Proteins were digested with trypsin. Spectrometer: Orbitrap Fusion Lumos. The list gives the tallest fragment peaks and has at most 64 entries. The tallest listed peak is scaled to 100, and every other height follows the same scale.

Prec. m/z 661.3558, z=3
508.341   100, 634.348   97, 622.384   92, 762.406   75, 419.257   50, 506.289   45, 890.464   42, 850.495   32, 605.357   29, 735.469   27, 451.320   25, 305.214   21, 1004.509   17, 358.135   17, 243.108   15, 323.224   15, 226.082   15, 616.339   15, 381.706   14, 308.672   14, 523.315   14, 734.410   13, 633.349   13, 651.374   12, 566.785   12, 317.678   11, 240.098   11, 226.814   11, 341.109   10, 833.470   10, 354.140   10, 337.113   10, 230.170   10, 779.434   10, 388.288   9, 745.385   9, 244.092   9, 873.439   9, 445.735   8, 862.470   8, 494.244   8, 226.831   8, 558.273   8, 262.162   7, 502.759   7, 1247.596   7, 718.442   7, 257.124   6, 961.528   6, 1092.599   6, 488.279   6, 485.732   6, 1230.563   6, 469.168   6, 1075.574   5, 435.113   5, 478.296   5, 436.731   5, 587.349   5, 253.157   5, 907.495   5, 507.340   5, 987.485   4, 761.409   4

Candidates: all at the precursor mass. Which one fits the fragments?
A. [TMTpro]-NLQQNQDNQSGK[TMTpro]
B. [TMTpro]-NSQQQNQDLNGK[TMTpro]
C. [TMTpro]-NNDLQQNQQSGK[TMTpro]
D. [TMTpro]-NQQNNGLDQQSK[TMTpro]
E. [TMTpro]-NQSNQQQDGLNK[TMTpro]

B

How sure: 0.99
What each peak is: 508.341 -> y2 | 634.348 -> b3 | 622.384 -> y3 | 762.406 -> b4 | 419.257 -> b1 | 506.289 -> b2 | 890.464 -> b5 | 850.495 -> y5 | 605.357 -> y3-NH3 | 735.469 -> y4 | 451.320 -> y1 | 305.214 -> intact tag | 1004.509 -> b6 | 358.135 -> int NQD | 243.108 -> int QN | 616.339 -> b3-H2O | 734.410 -> a4 | 833.470 -> y5-NH3 | 745.385 -> b4-NH3 | 244.092 -> int QD | 873.439 -> b5-NH3 | 862.470 -> a5 | 1247.596 -> b8 | 718.442 -> y4-NH3 | 257.124 -> int QQ | 961.528 -> y6-NH3 | 1092.599 -> y7 | 488.279 -> b2-H2O | 1230.563 -> b8-NH3 | 1075.574 -> y7-NH3 | 478.296 -> a2 | 987.485 -> b6-NH3